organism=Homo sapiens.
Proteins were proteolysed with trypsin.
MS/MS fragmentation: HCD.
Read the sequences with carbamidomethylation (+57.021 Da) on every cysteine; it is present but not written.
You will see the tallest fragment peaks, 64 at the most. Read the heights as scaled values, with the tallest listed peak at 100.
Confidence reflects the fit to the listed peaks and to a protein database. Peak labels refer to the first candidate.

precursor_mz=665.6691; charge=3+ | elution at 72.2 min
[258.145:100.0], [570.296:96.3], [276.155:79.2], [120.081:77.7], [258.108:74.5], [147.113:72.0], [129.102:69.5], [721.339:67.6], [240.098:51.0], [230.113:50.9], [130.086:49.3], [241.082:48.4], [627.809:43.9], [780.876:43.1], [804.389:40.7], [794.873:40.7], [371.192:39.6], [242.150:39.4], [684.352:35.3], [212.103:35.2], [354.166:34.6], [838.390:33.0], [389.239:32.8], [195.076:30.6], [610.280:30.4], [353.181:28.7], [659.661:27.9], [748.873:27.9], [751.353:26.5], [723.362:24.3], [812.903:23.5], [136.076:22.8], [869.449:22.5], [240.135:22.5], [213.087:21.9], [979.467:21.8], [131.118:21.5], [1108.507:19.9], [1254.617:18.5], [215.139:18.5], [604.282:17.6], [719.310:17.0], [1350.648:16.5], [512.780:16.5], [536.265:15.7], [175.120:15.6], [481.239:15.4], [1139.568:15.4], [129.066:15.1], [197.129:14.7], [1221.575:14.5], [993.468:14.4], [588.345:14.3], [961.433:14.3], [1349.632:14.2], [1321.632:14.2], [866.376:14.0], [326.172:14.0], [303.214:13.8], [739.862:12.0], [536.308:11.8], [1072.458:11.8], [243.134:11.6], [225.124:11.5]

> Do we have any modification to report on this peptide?
Yes, it bears deamidation on N7.

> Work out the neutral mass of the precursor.
Result 1993.985 Da; calc: (m/z − 1.00728) × 3.

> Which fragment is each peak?
120.081 imm. F | 129.102 y(1)-H2O | 130.086 y(1)-NH3 | 147.113 y(1) | 215.139 int. EL-CO | 225.124 int. EL-H2O | 230.113 a(2) | 240.098 b(2)-H2O | 241.082 b(2)-NH3 | 242.150 int. LQ | 243.134 int. EL | 258.108 b(2) | 258.145 y(2)-H2O | 276.155 y(2) | 353.181 b(3)-H2O | 354.166 b(3)-NH3 | 371.192 b(3) | 389.239 y(3) | 481.239 b(4)-H2O | 512.780 y(8) 2+ | 536.308 y(4) | 570.296 y(9) 2+ | 610.280 b(5)-H2O | 627.809 y(10) 2+ | 659.661 precursor-H2O 3+ | 684.352 y(11) 2+ | 721.339 b(12)-H2O 2+ | 723.362 b(6)-H2O | 739.862 y(12)-H2O 2+ | 748.873 y(12) 2+ | 794.873 b(13)-H2O 2+ | 804.389 y(13)-NH3 2+ | 812.903 y(13) 2+ | 838.390 b(7)-H2O | 869.449 y(14) 2+ | 1254.617 y(10)

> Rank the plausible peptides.
QELQELN(+0.98)DRFANFIEK 99%

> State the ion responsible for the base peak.
m/z 258.145 is identified as y(2)-H2O, representing the last 2 residues (EK), charge 1+ after loss of water.

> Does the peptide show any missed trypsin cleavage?
1 skipped, after R9.